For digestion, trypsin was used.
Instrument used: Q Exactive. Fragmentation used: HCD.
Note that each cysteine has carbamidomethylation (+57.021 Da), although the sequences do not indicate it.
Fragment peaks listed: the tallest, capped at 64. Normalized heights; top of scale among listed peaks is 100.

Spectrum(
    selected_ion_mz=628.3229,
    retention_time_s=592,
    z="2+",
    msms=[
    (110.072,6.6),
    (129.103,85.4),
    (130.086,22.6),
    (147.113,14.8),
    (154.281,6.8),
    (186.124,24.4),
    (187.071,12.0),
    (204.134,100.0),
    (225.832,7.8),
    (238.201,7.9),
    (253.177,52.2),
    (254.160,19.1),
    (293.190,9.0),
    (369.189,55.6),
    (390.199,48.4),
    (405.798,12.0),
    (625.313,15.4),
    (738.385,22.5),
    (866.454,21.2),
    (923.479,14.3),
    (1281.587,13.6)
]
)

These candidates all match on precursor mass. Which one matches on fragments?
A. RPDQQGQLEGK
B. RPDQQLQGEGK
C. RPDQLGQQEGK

Answer: B
Ion matches (b and y): 6 for A, 9 for B and 5 for C.

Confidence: 0.99
Peaks accounted for: 129.103 (y1-H2O), 130.086 (y1-NH3), 147.113 (y1), 186.124 (y2-H2O), 187.071 (internal GE), 204.134 (y2), 254.160 (b2), 369.189 (b3), 390.199 (y4), 625.313 (b5), 738.385 (b6), 866.454 (b7), 923.479 (b8)